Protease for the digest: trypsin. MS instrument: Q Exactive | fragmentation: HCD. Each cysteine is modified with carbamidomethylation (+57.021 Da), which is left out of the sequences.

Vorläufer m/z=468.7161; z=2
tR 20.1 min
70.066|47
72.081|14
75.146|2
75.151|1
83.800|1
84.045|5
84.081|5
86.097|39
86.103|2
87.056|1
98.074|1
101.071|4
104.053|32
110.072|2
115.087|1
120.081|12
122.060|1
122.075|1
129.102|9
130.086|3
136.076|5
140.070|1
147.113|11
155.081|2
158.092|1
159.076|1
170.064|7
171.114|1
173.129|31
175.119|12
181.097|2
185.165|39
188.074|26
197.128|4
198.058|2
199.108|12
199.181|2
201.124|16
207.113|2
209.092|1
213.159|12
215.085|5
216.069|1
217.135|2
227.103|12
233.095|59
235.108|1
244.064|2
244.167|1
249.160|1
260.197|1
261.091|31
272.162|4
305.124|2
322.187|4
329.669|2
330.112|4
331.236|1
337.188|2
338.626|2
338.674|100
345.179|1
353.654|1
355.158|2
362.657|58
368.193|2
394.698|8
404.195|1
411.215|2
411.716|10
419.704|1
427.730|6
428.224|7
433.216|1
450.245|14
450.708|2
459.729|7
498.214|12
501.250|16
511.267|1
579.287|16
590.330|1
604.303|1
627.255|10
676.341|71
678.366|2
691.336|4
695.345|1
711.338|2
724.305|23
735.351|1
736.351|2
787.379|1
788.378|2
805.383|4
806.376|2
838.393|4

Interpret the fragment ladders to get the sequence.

The neutral mass is 935.418 Da for the 2+ precursor at m/z 468.7161.

y series (read from the C-terminus; start 19.018, water plus a proton):
y1 175.119: +156.101 = R
y2 322.187: +147.068 = F
y3 450.245: +128.058 = Q
y4 579.287: +129.042 = E
y5 676.341: +97.054 = P
y6 805.383: +129.042 = E
MH+ exceeds the last y ion by 131.04, corresponding to M

It matches MEPEQFR, which is 935.417 Da by calculation.

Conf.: 0.99
Identified fragments:
175.119 → y1
322.187 → y2
450.245 → y3
579.287 → y4
676.341 → y5
338.674 → y5^2+
805.383 → y6
261.091 → b2
158.092 → y1-17
433.216 → y3-17
329.669 → y5-18^2+
787.379 → y6-18
233.095 → a2
199.108 → int(EP-28)
209.092 → int(EP-18)
227.103 → int(EP)
355.158 → int(PEQ)
70.066 → P immonium
84.045 → E-18 immonium
101.071 → Q immonium
104.053 → M immonium
120.081 → F immonium